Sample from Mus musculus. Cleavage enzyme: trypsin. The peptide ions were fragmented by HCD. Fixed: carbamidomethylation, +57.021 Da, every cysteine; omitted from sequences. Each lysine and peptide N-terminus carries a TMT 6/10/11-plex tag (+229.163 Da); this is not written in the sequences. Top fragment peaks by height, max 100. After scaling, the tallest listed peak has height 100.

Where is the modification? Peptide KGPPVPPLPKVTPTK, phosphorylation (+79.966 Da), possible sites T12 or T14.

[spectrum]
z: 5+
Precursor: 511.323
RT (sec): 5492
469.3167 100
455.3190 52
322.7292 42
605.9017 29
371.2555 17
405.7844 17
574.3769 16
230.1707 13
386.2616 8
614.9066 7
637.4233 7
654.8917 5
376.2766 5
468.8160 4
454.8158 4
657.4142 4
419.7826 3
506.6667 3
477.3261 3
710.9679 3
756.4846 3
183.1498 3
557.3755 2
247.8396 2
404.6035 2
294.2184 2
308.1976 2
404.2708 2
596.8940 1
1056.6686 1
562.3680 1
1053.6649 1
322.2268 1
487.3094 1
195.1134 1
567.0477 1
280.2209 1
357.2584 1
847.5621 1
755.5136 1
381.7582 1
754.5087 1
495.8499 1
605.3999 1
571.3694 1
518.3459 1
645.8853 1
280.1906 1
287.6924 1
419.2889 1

T12 carries the modification: KGPPVPPLPKVT(ph)PTK. y3^2+ at 287.6924, y2 at 477.3261 and y3 at 574.3769 can be matched with the modification on T12, but not with it on T14.

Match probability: 99%
Labelled peaks:
y1 376.2766
y2 477.3261
y3 574.3769
y3^2+ 287.6924
y7^2+ 654.8917
b1^2+ 294.2184
b2^2+ 322.7292
b3^2+ 371.2555
b4^2+ 419.7826
b5^2+ 469.3167
b10^3+ 567.0477
y4-98 657.4142
y5-98 756.4846
y6-98^2+ 557.3755
y7-98^2+ 605.9017
y7-18^2+ 645.8853
y9-98^2+ 710.9679
int. PP 195.1134
int. PPL 308.1976
int. PK 455.3190
cleaved tag 230.1707